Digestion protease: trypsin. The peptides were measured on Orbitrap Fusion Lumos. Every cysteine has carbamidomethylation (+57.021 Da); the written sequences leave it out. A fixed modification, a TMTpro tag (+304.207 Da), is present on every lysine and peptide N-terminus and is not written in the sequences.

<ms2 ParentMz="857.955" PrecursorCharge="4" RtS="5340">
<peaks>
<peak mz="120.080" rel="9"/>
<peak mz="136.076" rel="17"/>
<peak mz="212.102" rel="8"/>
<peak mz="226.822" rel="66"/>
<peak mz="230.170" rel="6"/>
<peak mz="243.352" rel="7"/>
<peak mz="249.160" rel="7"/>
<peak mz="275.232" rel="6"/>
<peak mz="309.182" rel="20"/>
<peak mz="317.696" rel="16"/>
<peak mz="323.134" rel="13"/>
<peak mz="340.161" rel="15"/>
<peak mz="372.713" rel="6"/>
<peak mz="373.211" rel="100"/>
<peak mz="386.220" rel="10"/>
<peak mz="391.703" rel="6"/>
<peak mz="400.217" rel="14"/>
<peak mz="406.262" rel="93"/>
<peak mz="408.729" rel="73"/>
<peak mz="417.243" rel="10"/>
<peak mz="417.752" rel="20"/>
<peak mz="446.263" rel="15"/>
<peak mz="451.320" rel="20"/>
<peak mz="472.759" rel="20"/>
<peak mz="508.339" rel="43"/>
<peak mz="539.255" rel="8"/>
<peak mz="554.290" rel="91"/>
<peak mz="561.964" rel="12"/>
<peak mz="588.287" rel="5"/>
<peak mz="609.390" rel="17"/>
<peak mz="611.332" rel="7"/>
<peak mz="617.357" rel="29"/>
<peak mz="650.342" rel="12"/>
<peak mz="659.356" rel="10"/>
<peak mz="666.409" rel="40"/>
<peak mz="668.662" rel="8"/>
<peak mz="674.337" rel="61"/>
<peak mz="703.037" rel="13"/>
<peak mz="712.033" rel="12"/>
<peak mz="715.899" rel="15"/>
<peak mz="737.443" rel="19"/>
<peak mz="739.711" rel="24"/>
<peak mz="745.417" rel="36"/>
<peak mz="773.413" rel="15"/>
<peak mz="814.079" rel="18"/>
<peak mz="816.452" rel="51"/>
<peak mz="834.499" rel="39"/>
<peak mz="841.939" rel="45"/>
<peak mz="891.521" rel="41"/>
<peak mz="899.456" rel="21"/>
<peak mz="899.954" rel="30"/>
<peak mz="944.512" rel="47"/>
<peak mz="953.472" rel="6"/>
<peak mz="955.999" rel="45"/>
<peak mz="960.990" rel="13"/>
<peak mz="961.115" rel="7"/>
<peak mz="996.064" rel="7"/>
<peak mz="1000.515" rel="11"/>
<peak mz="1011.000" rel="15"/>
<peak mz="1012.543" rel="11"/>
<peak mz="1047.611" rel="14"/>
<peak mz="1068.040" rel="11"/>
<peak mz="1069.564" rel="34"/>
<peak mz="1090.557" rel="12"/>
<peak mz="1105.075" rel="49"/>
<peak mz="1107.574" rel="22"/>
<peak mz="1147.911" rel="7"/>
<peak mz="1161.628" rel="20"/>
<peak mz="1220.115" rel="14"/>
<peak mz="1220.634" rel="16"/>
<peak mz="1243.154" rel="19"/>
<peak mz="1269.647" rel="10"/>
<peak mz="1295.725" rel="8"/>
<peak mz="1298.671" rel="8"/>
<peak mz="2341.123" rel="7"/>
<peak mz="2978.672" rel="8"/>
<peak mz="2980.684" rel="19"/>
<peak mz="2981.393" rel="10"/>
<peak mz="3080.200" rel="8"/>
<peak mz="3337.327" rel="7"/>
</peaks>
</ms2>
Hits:
1) TPNQAQYIANILDHDITFGVGPAGTGK with a sodium ion in place of a proton (+21.982 Da) (unlocalised), probability 90%
Observed mass: 3427.791 Da
Fragment annotation:
y1 +K: 451.320
y2 +G: 508.339
y3 +T: 609.390
y4 +G: 666.409
y5 +A: 737.443
y6 +P: 834.499
y6(2+): 417.752
y7 +G: 891.521
y7(2+): 446.263
y9 +GV: 1047.611
y11 +TF: 1295.725
y13(2+) +D(+21.98)I: 773.413
y14(2+) +H: 841.939
y15(2+) +D: 899.456
y16(2+) +L: 955.999
y17(2+) +I: 1012.543
y18(2+) +N: 1069.564
y19(2+) +A: 1105.075
y20(2+) +I: 1161.628
y21(2+) +Y: 1243.154
b1 +T: 406.262
b3 +PN: 617.357
b4 +Q: 745.417
b5 +A: 816.452
b6 +Q: 944.512
b7 +Y: 1107.574
b15(2+): 1011.000
b19(2+): 1220.115
b20(2+) +V: 1269.647
y22-NH3(2+): 1298.671
b7-NH3: 1090.557
internal PN: 212.102
internal PNQ: 340.161
internal PNQAQ: 539.255
imm(F): 120.080
imm(Y): 136.076
y15(2+) iso1: 899.954